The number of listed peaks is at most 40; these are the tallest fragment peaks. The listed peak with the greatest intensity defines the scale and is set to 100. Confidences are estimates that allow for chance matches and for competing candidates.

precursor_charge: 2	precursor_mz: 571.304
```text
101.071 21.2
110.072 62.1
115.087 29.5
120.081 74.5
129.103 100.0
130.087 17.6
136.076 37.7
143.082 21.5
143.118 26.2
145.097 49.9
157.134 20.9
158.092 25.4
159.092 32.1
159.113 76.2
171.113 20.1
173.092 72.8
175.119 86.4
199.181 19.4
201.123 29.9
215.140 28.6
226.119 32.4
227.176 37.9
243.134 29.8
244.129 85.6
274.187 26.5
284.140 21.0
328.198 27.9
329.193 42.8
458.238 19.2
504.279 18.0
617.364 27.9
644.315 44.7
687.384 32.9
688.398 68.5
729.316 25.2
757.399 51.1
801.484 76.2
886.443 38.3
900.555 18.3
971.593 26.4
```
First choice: AALELWEGPR
Confidence: firm
Also possible: none in contention
Modified residues: none
Calculated monoisotopic mass: 1140.5928 Da
Backbone bonds with an ion: 7 of 9
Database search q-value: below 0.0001
Protein match: Nitrogen metabolite repression protein nmr (nmr, P23762)
Location: 379-388
Measured neutral mass: 1140.593 Da
Order not shown by the fragments: G8-P9
Fragment annotation: 115.087 a2, 143.082 b2, 158.092 y1-NH3, 159.092 Imm-W, 175.119 y1, 329.193 y3, 458.238 y4, 644.315 y5, 757.399 y6, 886.443 y7

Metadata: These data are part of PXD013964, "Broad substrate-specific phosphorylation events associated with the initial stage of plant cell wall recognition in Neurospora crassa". The specimen is from Neurospora crassa. Experimental condition: strain: FGSC 2489; genotype: wild type; medium: Vogel's salts, pre-grown on 2% sucrose; treatment: D-galacturonic acid + L-rhamnose; dose: 1 mM each; time: 2 minute. Digestion was done with trypsin. The measurements were made on Q Exactive.